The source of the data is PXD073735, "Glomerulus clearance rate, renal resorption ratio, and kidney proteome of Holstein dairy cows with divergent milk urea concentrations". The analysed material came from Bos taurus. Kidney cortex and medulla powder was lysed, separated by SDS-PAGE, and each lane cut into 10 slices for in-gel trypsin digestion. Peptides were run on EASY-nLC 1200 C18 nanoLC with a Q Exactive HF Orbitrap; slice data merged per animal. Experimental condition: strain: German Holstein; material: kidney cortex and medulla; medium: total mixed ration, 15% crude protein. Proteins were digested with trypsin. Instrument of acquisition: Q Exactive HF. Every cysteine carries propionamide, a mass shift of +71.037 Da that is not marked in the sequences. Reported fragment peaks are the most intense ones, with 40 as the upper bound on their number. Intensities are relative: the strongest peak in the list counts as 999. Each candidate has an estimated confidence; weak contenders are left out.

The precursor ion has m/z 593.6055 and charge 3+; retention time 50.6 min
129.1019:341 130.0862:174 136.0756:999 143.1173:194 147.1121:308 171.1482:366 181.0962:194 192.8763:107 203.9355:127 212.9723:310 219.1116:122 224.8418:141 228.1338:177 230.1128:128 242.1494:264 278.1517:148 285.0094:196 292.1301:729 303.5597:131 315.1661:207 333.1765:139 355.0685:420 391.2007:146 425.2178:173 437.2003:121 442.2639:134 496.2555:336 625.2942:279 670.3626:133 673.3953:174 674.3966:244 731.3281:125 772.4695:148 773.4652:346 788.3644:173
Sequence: YQVQTQENYEAFMK
ID confidence: 99%
Modifications: none; Calculated mass: 1777.7981 Da; Precursor mass error: -1.9 ppm; Share of listed intensity explained: 52%; Backbone bonds with an ion: 8 of 13; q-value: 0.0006; Protein: Fatty acid-binding protein, liver (FABP1, P80425); Protein positions: 7-20; Species: Bos taurus; Observed mass: 1777.795 Da; Order not shown by the fragments: Y1-Q2, Q4-N8
Ion assignments: y_1-H2O = 129.10 | y_1-NH3 = 130.09 | immonium Y = 136.08 | y_1 = 147.11 | internal AF = 219.11 | internal QV = 228.13 | internal QT = 230.11 | y_2 = 278.15 | b_2 = 292.13 | b_3 = 391.20 | y_3 = 425.22 | y_4 = 496.26 | y_5 = 625.29 | b_6-NH3 = 731.33 | y_6 = 788.36